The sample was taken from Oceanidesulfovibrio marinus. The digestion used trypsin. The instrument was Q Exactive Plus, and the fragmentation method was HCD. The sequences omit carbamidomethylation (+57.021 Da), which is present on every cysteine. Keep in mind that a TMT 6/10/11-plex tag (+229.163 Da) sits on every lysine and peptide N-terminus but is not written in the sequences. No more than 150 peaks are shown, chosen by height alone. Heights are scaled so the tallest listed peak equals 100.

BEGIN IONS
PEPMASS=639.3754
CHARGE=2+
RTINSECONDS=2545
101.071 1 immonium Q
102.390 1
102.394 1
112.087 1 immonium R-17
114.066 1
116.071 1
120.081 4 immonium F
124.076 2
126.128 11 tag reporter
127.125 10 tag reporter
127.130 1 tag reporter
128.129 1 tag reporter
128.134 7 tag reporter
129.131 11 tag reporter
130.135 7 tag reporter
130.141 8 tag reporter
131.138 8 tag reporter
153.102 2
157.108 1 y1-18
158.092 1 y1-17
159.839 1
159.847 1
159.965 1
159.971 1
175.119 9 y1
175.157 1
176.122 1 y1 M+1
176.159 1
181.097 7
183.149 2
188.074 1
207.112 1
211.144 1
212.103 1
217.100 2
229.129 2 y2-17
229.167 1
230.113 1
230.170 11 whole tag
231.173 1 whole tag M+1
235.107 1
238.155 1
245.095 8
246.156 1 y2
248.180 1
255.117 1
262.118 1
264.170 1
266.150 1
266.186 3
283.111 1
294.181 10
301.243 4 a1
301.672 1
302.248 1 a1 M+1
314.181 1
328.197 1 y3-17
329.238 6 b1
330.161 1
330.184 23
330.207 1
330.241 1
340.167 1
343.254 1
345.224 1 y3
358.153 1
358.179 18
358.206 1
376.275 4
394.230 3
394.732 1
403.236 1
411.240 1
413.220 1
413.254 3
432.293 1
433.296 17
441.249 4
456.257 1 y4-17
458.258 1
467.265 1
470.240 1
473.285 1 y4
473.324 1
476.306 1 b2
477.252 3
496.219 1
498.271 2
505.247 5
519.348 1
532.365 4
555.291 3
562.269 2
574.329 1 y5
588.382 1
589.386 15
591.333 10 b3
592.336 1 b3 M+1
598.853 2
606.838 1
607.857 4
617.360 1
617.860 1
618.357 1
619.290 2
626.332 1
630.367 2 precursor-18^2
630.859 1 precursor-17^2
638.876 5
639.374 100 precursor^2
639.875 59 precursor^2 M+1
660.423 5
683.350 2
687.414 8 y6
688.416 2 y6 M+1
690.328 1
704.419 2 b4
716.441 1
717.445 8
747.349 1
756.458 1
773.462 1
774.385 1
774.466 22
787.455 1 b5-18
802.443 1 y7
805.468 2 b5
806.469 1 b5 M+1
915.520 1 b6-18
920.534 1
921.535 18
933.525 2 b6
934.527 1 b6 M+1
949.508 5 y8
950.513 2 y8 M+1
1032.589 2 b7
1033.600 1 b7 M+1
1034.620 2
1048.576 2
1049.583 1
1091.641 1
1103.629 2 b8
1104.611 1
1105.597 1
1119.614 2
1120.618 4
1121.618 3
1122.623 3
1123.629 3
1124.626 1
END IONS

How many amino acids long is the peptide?
Residue count: 9.

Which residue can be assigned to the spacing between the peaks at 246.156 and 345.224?
Spacing 99.068 -> valine (V), residue mass 99.068.

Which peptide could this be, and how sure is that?
VFDLTQVAR
Match probability: 99%
Other possibilities: n/a

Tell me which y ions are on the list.
y1, y2, y3, y4, y5, y6, y7 and y8.